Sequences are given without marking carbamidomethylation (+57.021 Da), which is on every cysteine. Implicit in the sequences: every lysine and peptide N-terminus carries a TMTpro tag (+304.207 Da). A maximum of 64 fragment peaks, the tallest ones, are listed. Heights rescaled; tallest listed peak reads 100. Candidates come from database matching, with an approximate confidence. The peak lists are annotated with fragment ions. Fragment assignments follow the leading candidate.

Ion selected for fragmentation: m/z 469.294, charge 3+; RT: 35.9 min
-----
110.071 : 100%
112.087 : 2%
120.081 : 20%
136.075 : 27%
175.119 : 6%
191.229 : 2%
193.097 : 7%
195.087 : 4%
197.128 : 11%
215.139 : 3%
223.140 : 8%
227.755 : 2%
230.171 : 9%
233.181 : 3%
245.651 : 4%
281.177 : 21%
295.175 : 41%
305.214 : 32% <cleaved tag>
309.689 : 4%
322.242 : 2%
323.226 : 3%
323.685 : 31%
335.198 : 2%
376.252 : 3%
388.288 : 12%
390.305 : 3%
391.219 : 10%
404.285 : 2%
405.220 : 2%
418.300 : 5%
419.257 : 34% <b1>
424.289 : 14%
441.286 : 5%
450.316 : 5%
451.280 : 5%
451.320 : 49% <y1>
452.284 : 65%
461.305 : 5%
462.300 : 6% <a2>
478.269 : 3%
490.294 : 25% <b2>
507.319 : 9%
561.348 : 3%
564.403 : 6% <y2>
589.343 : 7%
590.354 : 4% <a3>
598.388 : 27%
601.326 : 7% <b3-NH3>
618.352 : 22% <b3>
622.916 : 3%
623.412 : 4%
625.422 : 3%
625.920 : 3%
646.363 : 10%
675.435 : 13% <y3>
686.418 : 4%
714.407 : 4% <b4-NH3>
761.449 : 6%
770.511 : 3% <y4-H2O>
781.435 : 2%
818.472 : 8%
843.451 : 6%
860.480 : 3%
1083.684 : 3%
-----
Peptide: NAQLE(-h2o)LK
Confidence: strong, 90%
Alternatives: none close
Modified residues: dehydration on E5; Theoretical neutral mass: 1404.8586 Da; Matched intensity: 27%; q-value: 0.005; Protein: DnaJ homolog subfamily C member 7 (DNAJC7, Q99615); Protein's organism: Homo sapiens; Order taken from the database: none

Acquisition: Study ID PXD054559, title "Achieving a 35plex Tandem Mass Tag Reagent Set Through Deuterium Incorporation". In terms of species, the sample is from Homo sapiens. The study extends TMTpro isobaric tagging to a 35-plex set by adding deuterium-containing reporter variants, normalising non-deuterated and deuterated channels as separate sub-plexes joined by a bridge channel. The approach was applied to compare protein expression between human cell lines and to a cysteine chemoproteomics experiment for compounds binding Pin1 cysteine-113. Conditions of this sample: material: cells. Proteolysis was carried out with trypsin. Peptides were fragmented with HCD.